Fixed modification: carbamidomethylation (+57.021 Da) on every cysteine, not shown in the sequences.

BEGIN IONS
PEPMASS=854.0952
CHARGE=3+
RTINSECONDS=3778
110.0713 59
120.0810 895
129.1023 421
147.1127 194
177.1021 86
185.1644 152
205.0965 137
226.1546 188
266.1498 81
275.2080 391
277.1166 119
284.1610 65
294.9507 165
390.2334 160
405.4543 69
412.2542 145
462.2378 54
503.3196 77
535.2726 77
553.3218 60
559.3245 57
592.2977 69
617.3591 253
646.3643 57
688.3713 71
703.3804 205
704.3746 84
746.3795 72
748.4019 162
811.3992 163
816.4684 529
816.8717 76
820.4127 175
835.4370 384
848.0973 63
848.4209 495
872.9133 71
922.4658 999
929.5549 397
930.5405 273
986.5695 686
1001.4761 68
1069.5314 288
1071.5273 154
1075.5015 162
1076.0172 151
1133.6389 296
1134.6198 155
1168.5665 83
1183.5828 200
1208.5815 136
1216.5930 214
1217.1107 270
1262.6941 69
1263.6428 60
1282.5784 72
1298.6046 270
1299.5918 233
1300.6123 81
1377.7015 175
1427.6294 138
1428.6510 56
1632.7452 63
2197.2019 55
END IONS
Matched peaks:
y1: 147.1127
y2: 275.2080
y3: 390.2334
y4: 503.3196
y5: 617.3591
y6: 748.4019
y7: 835.4370
y8: 922.4658
y9: 1069.5314
y9^2: 535.2726
y10: 1183.5828
y10^2: 592.2977
y11: 1298.6046
y12: 1427.6294
y15^2: 872.9133
y18^2: 1001.4761
y22^2: 1216.5930
b2: 226.1546
b4: 412.2542
b5: 559.3245
b6: 646.3643
b7: 703.3804
b8: 816.4684
b9: 929.5549
b10: 986.5695
b11: 1133.6389
b12: 1262.6941
b13: 1377.7015
b14^2: 746.3795
y1-H2O: 129.1023
b15-NH3^2: 811.3992
precursor-H2O^3: 848.0973
precursor-NH3^3: 848.4209
int. GF-CO: 177.1021
int. GF: 205.0965
int. PSV-H2O: 266.1498
int. FE: 277.1166
int. PSV: 284.1610
Imm-F: 120.0810
What it could be:
- KPSVFSGLLGFEDNFSSMNLDKK - almost certain, 99%
Elemental formula: C115H178N28O36S
Precursor error: -1.6 ppm
Explained intensity: 76%
Bonds covered: 21 of 22
Protein match: Inositol polyphosphate 5-phosphatase OCRL (OCRL, Q01968)
Protein positions: 141-163

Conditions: Origin (species): Homo sapiens. Peptides were fragmented with HCD.